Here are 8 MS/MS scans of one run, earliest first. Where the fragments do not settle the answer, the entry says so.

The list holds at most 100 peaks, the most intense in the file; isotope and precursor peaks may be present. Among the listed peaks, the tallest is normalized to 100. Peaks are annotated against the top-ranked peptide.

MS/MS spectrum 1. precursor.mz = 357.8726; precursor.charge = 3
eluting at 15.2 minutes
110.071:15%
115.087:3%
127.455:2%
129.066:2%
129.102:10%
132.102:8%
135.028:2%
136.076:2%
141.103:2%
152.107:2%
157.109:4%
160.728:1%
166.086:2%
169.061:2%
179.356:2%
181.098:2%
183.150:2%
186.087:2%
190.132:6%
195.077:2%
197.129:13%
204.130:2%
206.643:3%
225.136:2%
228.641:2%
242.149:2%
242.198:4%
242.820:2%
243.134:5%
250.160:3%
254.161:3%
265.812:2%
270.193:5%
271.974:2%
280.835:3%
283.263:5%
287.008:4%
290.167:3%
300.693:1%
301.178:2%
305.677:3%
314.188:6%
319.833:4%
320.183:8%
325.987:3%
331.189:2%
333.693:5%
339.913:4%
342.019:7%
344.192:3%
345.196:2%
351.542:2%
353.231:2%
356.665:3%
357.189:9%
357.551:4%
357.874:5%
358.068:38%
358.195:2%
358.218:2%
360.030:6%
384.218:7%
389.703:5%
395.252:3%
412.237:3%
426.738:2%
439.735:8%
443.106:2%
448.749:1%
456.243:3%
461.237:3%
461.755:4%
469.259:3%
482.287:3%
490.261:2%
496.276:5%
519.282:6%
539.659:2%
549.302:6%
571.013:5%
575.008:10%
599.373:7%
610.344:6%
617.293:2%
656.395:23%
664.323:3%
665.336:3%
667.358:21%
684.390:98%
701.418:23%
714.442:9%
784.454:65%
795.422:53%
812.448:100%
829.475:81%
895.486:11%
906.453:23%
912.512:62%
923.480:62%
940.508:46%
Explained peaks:
m/z 812.448: b7+
m/z 684.390: b6+
m/z 784.454: a7+
m/z 912.512: a8+
m/z 923.480: b8-NH3+
m/z 795.422: b7-NH3+
m/z 940.508: b8+
m/z 656.395: a6+
m/z 667.358: b6-NH3+
m/z 132.102: y1+
m/z 314.188: b5++
m/z 610.344: b5-NH3+
m/z 357.874: precursor+++
m/z 333.693: b6-H2O++
m/z 243.134: y2-NH3+
m/z 461.755: b8-H2O++
m/z 482.287: b4-NH3+
m/z 305.677: b5-NH3++
m/z 395.252: b3-NH3+
m/z 250.160: b4++
m/z 206.643: b3++
m/z 186.087: internal QG
m/z 242.149: y2-H2O+
Top candidate: RVRSQGQQL
Match confidence: high
Mods: none
Precursor mass error: +1.4 ppm
Order not shown by the fragments: R1-R3

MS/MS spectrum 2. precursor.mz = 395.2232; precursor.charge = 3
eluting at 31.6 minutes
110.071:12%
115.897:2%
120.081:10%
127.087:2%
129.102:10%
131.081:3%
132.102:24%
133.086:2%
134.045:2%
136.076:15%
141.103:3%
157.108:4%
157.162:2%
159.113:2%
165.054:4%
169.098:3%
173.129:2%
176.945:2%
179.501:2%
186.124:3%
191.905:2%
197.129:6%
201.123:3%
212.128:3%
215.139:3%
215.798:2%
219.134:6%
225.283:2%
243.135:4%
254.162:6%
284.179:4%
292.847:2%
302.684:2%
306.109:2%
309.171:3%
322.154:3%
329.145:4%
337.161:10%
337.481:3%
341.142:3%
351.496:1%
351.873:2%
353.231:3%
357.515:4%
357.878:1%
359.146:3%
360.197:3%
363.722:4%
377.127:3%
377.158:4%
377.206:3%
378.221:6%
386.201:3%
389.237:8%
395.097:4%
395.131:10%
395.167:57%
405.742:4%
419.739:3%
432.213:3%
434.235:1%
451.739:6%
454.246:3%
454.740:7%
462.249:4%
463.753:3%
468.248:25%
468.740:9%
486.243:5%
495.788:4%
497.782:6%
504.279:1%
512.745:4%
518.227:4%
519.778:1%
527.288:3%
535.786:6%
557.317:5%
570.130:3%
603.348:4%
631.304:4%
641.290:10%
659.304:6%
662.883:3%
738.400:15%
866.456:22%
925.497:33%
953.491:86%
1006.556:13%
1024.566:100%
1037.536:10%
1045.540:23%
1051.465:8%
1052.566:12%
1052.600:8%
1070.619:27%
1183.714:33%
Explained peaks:
m/z 1024.566: a9+
m/z 953.491: b8+
m/z 925.497: a8+
m/z 132.102: y1+
m/z 866.456: b7+
m/z 738.400: b6+
m/z 1052.566: b9+
m/z 468.740: b8-NH3++
m/z 254.162: b2+
m/z 486.243: internal NRQS
m/z 329.145: internal VDN
m/z 353.231: b3+
Top candidate: RPVDNRQSVL
Match confidence: high
Mods: none
Precursor mass error: +0.7 ppm
Order not shown by the fragments: R1-P2, D4-R6

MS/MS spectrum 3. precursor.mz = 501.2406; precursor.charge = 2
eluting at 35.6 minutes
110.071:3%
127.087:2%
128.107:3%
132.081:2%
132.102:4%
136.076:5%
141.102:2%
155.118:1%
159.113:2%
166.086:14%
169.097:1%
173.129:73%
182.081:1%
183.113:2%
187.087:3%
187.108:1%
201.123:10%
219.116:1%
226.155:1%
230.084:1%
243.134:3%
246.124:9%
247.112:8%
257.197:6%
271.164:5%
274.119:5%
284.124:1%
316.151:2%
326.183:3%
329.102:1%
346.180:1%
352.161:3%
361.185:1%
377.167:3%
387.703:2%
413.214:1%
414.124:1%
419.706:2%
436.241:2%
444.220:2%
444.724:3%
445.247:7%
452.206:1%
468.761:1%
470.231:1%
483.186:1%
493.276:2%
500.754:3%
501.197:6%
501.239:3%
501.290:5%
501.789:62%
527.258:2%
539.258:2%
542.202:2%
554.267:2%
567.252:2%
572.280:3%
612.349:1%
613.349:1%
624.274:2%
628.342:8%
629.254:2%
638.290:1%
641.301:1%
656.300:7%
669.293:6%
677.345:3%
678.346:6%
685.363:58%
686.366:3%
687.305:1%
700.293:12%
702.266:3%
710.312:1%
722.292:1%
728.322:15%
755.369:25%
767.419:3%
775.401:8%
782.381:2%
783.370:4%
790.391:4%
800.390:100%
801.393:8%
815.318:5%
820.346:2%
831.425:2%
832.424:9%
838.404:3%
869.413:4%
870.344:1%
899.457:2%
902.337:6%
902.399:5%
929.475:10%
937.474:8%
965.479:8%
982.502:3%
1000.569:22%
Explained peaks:
m/z 755.369: y7+
m/z 247.112: b2+
m/z 656.300: y6+
m/z 902.399: y8+
m/z 132.102: y1+
m/z 110.071: H immonium
m/z 326.183: y3+
m/z 838.404: y8-CH4SO+
m/z 501.239: precursor++
m/z 183.113: b2-CH4SO+
m/z 527.258: y5+
m/z 638.290: y6-H2O+
m/z 413.214: y4+
m/z 219.116: a2+
m/z 346.180: b3+
Top candidate: VM(+15.99)VENSHGL
Match confidence: fairly high
Mods: oxidation on M2
Precursor mass error: +1.9 ppm
Order not shown by the fragments: H7-G8

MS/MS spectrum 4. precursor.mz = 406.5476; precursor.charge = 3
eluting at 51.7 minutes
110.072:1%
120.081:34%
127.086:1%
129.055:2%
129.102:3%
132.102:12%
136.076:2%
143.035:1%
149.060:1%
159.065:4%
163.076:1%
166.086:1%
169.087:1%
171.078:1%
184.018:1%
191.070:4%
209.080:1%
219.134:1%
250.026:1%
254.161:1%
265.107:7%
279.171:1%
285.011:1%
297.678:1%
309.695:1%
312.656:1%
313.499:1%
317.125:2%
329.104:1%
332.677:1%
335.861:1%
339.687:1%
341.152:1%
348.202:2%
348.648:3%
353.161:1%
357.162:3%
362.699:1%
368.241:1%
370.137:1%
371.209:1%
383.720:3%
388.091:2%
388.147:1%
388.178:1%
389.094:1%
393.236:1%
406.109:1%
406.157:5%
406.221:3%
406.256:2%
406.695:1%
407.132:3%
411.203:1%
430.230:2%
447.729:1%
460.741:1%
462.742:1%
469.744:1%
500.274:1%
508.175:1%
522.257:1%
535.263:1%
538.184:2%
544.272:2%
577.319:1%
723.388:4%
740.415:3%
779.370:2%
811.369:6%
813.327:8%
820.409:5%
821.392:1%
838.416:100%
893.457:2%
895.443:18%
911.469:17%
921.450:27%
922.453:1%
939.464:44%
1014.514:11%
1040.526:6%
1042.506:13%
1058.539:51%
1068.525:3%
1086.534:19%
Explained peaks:
m/z 838.416: b7+
m/z 1058.539: a9+
m/z 939.464: b8+
m/z 120.081: F immonium
m/z 921.450: b8-H2O+
m/z 1086.534: b9+
m/z 911.469: a8+
m/z 132.102: y1+
m/z 820.409: b7-H2O+
m/z 723.388: b6+
m/z 1068.525: b9-H2O+
m/z 821.392: b7-NH3+
m/z 254.161: b2+
m/z 279.171: y2+
m/z 922.453: b8-H2O+ iso1
m/z 577.319: b5-NH3+
m/z 411.203: b7-NH3++
m/z 393.236: b3-NH3+
m/z 297.678: b5++
m/z 522.257: y9-H2O++
Top candidate: RPRPSEDTFL
Match confidence: high
Mods: none
Precursor mass error: +0.8 ppm
Order not shown by the fragments: R1-P2, R3-S5

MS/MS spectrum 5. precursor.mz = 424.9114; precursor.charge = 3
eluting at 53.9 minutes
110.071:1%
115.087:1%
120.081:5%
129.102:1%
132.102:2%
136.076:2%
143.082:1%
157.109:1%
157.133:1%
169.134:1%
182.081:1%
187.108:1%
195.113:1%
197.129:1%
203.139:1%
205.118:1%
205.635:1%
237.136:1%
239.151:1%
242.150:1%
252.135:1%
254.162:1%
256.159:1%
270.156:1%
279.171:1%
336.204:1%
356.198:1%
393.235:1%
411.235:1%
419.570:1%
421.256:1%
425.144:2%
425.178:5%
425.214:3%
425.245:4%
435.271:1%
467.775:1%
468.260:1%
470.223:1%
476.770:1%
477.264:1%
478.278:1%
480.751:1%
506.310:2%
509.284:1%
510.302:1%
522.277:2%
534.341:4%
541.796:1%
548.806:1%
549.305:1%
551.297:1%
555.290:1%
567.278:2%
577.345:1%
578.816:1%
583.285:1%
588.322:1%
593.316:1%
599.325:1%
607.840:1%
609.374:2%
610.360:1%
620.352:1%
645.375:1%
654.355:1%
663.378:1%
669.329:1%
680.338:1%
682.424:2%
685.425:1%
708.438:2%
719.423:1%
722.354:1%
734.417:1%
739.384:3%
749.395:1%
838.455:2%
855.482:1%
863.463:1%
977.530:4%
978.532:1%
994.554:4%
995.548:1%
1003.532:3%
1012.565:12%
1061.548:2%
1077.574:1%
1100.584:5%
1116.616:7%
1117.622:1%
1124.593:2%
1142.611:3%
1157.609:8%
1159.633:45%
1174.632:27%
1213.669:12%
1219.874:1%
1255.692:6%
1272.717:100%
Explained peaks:
m/z 1272.717: precursor+
m/z 1116.616: y9+
m/z 120.081: F immonium
m/z 977.530: b8-NH3+
m/z 994.554: b8+
m/z 534.341: y4+
m/z 739.384: b6+
m/z 132.102: y1+
m/z 522.277: b4-NH3+
m/z 1124.593: b9-NH3+
m/z 838.455: b7+
m/z 734.417: y6+
m/z 254.162: b2+
m/z 663.378: y5+
m/z 1117.622: y9+ iso1
m/z 237.136: b2-NH3+
m/z 393.235: b3-NH3+
m/z 205.635: b3++
m/z 593.316: b5-NH3+
m/z 863.463: y7+
m/z 435.271: y3+
m/z 279.171: y2+
m/z 645.375: y5-H2O+
m/z 270.156: b4++
m/z 722.354: b6-NH3+
m/z 978.532: b8-NH3+ iso1
Top candidate: RPREAEVRFL
Match confidence: fairly high
Mods: none
Precursor mass error: +2.0 ppm
Order not shown by the fragments: none
Another precursor seems to contribute: AAVVVHAAL, 2+, precursor 425.76. Ions: b2+ 143.082, y2+ 203.139, b3+ 242.150, y4+ 411.235, y5+ 510.302, b6+ 577.345, y6+ 609.374, y7+ 708.438, b8+ 719.423

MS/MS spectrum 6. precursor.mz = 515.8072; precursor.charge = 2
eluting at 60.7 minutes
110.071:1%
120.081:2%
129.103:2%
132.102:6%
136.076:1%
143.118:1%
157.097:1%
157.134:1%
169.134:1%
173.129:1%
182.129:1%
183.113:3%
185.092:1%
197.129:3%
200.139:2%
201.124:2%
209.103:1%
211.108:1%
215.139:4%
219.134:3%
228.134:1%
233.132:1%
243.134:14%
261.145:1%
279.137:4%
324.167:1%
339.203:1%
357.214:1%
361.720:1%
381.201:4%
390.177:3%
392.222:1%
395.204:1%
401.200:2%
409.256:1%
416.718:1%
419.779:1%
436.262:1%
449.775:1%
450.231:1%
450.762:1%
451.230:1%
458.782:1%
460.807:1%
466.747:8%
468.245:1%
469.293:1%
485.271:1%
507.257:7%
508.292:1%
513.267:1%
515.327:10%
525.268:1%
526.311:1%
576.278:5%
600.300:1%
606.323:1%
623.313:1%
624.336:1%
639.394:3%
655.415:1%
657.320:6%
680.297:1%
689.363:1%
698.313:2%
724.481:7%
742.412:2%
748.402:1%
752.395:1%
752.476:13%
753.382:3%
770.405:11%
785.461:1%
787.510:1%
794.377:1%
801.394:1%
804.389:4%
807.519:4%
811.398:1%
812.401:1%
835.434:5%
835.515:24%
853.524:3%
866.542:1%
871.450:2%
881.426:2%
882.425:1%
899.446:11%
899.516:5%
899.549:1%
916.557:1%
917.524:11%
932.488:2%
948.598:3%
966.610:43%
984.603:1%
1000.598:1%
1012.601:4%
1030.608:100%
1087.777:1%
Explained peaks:
m/z 1030.608: precursor+
m/z 835.515: b8-CH4SO+
m/z 752.476: b7+
m/z 917.524: y8+
m/z 724.481: a7+
m/z 132.102: y1+
m/z 899.516: b8+
m/z 215.139: y2-CH4SO+
m/z 279.137: y2+
m/z 853.524: y8-CH4SO+
m/z 639.394: b6+
m/z 392.222: y3+
Top candidate: LRALGQLM(+15.99)L
Match confidence: very low
Not ruled out: SPRKGLLM(+15.99)L (very low)
Another precursor seems to contribute: VPSTERMVL, 2+, precursor 516.28. Ions: b2+ 197.129, y6+ 748.402, b7+ 801.394, y7+ 835.434, y8+ 932.488

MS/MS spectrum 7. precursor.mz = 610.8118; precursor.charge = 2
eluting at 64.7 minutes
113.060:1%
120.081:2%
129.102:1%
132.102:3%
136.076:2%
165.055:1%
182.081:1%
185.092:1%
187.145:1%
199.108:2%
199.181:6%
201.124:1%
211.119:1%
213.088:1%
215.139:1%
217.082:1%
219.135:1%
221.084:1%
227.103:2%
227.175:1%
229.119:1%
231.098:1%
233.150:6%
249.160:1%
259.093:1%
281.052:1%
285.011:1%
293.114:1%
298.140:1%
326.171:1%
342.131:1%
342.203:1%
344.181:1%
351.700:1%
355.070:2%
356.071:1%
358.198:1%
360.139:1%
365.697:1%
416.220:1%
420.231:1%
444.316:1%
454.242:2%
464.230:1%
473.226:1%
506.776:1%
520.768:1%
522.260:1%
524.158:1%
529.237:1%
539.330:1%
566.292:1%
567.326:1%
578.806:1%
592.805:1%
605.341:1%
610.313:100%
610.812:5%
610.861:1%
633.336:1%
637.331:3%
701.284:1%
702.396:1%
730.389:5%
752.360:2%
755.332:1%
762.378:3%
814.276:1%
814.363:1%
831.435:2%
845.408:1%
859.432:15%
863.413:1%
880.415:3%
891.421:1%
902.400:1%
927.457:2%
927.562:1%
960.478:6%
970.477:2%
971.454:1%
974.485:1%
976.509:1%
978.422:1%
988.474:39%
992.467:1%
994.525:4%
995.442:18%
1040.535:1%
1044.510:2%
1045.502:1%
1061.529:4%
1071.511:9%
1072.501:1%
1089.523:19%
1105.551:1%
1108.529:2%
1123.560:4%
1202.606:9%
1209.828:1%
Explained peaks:
m/z 988.474: b8+
m/z 1089.523: b9+
m/z 859.432: b7+
m/z 1071.511: b9-H2O+
m/z 233.150: y2+
m/z 960.478: a8+
m/z 730.389: b6+
m/z 610.812: precursor++
m/z 1061.529: a9+
m/z 1123.560: y9+
m/z 994.525: y8+
m/z 132.102: y1+
m/z 199.108: a2+
m/z 227.103: b2+
m/z 454.242: b4+
m/z 136.076: Y immonium
m/z 831.435: a7+
m/z 215.139: y2-H2O+
m/z 1072.501: b9-NH3+
m/z 567.326: b5+
m/z 213.088: internal ET-H2O
m/z 365.697: b6++
m/z 1105.551: y9-H2O+
m/z 702.396: a6+
m/z 971.454: b8-NH3+
m/z 344.181: y3-H2O+
m/z 342.131: internal EET-H2O
m/z 976.509: y8-H2O+
m/z 293.114: internal YE
m/z 473.226: y4-H2O+
m/z 231.098: internal ET
m/z 539.330: a5+
m/z 298.140: b3+
m/z 360.139: internal EET
m/z 259.093: internal EE
Top candidate: PEARIYEETL
Match confidence: high
Mods: none
Precursor mass error: +0.5 ppm
Order not shown by the fragments: none

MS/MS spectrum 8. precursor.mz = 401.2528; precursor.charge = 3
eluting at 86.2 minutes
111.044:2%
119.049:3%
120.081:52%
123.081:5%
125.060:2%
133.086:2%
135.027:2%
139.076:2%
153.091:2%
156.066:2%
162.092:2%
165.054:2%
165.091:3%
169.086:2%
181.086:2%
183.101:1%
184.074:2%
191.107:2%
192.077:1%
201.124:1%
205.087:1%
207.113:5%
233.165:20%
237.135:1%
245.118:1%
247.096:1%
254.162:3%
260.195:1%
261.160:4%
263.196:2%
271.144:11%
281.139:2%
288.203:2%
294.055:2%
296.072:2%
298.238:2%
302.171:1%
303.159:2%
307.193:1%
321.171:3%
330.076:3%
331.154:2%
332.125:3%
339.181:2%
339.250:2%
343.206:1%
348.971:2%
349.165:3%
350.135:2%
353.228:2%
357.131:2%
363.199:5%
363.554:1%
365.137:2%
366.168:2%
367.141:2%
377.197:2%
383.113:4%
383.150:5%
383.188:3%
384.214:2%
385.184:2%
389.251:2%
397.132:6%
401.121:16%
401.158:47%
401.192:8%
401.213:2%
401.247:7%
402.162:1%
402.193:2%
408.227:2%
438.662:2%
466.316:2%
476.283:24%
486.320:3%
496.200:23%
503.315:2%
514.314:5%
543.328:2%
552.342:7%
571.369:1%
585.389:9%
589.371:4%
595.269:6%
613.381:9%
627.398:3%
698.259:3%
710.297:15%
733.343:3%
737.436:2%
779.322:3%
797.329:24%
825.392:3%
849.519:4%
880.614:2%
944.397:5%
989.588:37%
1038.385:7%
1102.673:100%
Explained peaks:
m/z 1102.673: y9+
m/z 120.081: F immonium
m/z 476.283: y4+
m/z 613.381: b5+
m/z 585.389: a5+
m/z 514.314: internal PRLF
m/z 849.519: y7+
m/z 589.371: y5+
m/z 627.398: internal PRLFI
m/z 466.316: b4+
m/z 503.315: y8++
m/z 543.328: y9-NH3++
m/z 389.251: y3+
m/z 288.203: y2+
m/z 353.228: b3+
m/z 307.193: b5++
m/z 302.171: internal IST
Top candidate: VPRLFISTRL
Match confidence: high
Mods: none
Precursor mass error: +1.9 ppm
Order not shown by the fragments: R9-L10

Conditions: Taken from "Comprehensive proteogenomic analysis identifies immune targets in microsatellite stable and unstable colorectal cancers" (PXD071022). Organism of origin: Homo sapiens. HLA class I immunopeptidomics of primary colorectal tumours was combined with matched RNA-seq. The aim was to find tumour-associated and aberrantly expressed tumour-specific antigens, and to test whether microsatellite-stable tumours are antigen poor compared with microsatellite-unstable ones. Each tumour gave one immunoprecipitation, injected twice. Sample conditions: material: primary tumor tissue (colon); clinical group: colorectal adenocarcinoma; extract: HLA class I peptides (W6/32 immunoprecipitation). Protease treatment was omitted before the peptides were measured. Instrument = Orbitrap Ascend.